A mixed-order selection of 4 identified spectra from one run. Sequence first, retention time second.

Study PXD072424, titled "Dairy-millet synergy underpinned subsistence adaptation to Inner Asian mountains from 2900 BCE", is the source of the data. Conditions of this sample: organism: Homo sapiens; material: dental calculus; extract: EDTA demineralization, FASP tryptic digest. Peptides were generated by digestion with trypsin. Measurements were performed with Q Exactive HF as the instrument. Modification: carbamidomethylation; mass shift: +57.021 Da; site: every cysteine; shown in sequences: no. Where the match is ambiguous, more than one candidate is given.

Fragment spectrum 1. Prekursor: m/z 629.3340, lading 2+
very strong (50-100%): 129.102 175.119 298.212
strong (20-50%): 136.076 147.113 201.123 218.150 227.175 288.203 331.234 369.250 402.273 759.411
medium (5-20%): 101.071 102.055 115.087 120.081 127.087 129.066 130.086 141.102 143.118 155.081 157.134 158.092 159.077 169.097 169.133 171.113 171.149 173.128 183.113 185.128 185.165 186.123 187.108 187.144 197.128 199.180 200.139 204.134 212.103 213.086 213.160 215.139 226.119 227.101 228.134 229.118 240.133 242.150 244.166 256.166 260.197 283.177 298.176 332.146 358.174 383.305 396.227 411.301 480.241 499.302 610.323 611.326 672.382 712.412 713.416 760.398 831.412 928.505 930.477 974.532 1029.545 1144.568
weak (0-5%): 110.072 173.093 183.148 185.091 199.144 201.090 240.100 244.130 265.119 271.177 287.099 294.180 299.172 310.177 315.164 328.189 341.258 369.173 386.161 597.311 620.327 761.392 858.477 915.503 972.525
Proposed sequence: IDGGGVSGQAGALR
Conf.: secure, 99%
Ions assigned: immonium Q 101.071, y1-NH3 158.092, y1 175.119, a2 201.123, b2 229.118, y2-NH3 271.177, y2 288.203, precursor-H2O++ 620.327, y7 672.382, y8 759.411, y9 858.477, y10 915.503, y11 972.525, y12 1029.545, y13 1144.568
RT (min): 28.1

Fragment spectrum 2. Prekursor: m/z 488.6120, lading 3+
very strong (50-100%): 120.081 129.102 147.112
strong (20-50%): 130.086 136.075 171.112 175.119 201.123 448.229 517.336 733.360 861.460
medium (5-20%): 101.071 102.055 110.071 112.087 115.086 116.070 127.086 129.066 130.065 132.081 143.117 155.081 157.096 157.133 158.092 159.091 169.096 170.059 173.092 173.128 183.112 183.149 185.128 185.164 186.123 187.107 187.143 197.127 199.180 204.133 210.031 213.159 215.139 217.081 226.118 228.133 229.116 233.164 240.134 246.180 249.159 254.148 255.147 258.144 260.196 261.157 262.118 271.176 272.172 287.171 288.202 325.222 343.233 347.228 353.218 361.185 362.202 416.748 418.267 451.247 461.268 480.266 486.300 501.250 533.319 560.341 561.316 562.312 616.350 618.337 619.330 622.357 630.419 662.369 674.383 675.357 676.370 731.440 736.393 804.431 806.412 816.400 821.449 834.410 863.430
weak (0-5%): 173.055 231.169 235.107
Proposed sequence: RYAGIGDTIVATVK
Conf.: secure, 99%
Ions assigned: immonium R-NH3 112.087, y1-H2O 129.102, y1-NH3 130.086, immonium Y 136.075, y1 147.112, y4-NH3++ 201.123, int. GIG 228.133, y2 246.180, y3 347.228, y4 418.267, b4 448.229, y5 517.336, a5 533.319, b5 561.316, b6 618.337, y6 630.419, b7 733.360, a8 806.412, b8-H2O 816.400, b8 834.410
RT (min): 36.9

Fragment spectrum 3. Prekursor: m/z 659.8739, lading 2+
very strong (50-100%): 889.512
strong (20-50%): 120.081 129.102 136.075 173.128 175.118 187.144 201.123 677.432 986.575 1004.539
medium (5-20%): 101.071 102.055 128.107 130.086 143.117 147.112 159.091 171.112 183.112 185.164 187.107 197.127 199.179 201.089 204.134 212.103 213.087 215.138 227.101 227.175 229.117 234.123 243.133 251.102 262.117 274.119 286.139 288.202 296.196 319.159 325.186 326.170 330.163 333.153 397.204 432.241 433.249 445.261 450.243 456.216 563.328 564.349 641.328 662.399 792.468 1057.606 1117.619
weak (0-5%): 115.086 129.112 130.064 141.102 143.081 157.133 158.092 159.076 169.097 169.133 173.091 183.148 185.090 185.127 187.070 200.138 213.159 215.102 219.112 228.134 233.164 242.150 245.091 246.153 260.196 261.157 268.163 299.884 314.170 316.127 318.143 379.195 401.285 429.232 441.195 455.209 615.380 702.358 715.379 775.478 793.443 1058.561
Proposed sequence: NFAPNIVIGFAR
Conf.: probable, 90%
Ions assigned: immonium F 120.081, immonium R 129.112, y1-NH3 158.092, y1 175.118, a2 234.123, b2-NH3 245.091, y2 246.153, b2 262.117, b3-NH3 316.127, int. PNI 325.186, b3 333.153, y8++ 445.261, y4 450.243, y5 563.328, y6 662.399, y7 775.478, y8 889.512, y9 986.575, y10 1057.606
RT (min): 50.9

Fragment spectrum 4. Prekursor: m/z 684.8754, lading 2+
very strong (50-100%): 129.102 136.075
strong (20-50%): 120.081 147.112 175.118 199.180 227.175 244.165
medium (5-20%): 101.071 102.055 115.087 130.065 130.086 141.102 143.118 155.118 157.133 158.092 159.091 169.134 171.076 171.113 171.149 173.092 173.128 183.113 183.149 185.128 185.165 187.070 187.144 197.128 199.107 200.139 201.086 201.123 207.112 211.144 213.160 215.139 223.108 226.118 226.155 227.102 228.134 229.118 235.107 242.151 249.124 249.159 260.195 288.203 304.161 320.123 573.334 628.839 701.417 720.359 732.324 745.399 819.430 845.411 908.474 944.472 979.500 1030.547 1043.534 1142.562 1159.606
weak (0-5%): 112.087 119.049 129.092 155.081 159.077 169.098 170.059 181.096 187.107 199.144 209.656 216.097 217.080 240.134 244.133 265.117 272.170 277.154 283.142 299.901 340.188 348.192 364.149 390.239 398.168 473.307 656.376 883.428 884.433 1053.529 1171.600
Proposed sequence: LLYAYAESTIPK
Conf.: secure, 99%
Ions assigned: immonium E 102.055, y1-H2O 129.102, y1-NH3 130.086, immonium Y 136.075, y1 147.112, a2 199.180, y2-H2O 226.155, b2 227.175, y2 244.165, int. LYA 348.192, int. YAE 364.149, b3 390.239, int. YAY 398.168, y7 745.399, y8 908.474, y9 979.500, y10 1142.562
RT (min): 41.8